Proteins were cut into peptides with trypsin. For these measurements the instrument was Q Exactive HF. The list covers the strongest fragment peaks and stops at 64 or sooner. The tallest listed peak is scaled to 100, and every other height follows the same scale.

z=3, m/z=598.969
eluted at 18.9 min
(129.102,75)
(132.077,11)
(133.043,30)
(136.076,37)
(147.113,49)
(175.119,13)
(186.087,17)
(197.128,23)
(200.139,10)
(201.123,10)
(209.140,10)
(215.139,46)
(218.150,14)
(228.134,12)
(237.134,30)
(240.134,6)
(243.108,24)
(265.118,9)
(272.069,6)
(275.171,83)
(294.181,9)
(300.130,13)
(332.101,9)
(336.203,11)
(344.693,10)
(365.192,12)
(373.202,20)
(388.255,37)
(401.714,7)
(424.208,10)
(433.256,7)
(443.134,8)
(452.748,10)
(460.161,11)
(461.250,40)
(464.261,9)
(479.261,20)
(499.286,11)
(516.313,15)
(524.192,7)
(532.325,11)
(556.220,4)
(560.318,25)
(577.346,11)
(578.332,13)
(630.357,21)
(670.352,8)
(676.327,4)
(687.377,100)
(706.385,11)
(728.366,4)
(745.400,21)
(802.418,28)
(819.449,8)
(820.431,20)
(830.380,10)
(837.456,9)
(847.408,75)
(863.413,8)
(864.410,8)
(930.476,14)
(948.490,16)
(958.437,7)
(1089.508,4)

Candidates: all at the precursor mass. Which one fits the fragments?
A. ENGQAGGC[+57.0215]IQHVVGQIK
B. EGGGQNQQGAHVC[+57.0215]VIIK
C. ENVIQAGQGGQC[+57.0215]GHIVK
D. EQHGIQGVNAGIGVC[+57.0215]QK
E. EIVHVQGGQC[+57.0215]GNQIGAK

E (EIVHVQGGQC[+57.0215]GNQIGAK). Per candidate, the matched b and y ions number 2 for A, 1 for B, 1 for C, 2 for D and 16 for E.

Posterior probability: 0.99
Ion assignments: {"y7": 687.377, "y3": 275.171, "y1-H2O": 129.102, "y8": 847.408, "y1": 147.113, "a2": 215.139, "b4-H2O": 461.250, "y4": 388.255, "int VH": 237.134, "imm. C(cam)": 133.043, "b8-H2O": 802.418, "b5-H2O": 560.318, "int NQ": 243.108, "b7-H2O": 745.400, "y6": 630.357, "b7-H2O 2+": 373.202, "b8": 820.431, "b4": 479.261, "int QG": 186.087, "b9": 948.490, "y5": 516.313, "y2": 218.150, "b9-H2O": 930.476, "b5": 578.332, "int GNQ": 300.130, "int HVQ": 365.192, "int VQ": 228.134, "int VHV": 336.203, "int QC[+57.0215]GN": 460.161, "y5-NH3": 499.286, "b6": 706.385, "y8-NH3": 830.380, "y8 2+": 424.208, "int VH-CO": 209.140, "b6-H2O 2+": 344.693, "y2-NH3": 201.123, "y2-H2O": 200.139, "int VHVQ": 464.261, "int C[+57.0215]GN": 332.101, "y7-NH3": 670.352, "b8-H2O 2+": 401.714, "y9-NH3": 958.437, "b4 2+": 240.134, "y11": 1089.508}